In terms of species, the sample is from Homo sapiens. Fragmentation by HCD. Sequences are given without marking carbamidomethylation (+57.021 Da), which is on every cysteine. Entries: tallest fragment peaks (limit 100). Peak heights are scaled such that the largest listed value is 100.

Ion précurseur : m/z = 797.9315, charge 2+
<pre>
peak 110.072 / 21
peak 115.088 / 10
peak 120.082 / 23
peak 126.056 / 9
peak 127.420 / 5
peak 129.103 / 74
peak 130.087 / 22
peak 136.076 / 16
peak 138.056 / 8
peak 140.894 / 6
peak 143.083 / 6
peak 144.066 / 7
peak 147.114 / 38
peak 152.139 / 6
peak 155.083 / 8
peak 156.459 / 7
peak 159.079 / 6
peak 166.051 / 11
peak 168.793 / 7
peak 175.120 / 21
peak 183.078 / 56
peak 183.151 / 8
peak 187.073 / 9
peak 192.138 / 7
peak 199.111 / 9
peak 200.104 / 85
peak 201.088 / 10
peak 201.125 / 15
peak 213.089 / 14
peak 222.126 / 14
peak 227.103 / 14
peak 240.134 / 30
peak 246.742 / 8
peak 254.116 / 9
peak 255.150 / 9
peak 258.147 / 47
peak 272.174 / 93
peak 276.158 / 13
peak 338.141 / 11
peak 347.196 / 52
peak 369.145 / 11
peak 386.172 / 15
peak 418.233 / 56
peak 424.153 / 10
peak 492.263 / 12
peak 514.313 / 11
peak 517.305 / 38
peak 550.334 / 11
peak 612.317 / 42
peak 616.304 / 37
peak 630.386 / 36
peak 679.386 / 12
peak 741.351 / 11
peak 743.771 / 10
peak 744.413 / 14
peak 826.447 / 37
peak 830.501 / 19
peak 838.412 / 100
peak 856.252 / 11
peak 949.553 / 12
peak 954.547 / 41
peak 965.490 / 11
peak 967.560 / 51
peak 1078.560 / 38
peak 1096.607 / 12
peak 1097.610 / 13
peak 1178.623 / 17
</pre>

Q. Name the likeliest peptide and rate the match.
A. AQADLEHSLLVAAEK
Probability correct: 99%

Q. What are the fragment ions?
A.
110.072,imm. H
115.088,internal AA-CO
129.103,y1-H2O
130.087,y1-NH3
143.083,internal AA
147.114,y1
159.079,internal AD-CO
183.078,b2-NH3
187.073,internal AD
200.104,b2
201.088,internal AE
201.125,internal SL
254.116,b3-NH3
258.147,y2-H2O
276.158,y2
347.196,y3
369.145,b4-NH3
386.172,b4
418.233,y4
517.305,y5
630.386,y6
830.501,y8
949.553,y9-H2O
967.560,y9
1078.560,b10
1096.607,y10
1097.610,y10 isotope

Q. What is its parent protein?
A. Pro-opiomelanocortin (POMC, P01189), residues 201 to 215.

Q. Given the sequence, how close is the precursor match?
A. Referenced to the computed m/z of 797.9254, the error is +7.7 ppm.

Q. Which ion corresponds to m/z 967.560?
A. m/z: 967.560 | Ion: y9 | Description: the last 9 residues (HSLLVAAEK), charge 1+

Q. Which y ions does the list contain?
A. y1, y2, y3, y4, y5, y6, y8, y9 and y10.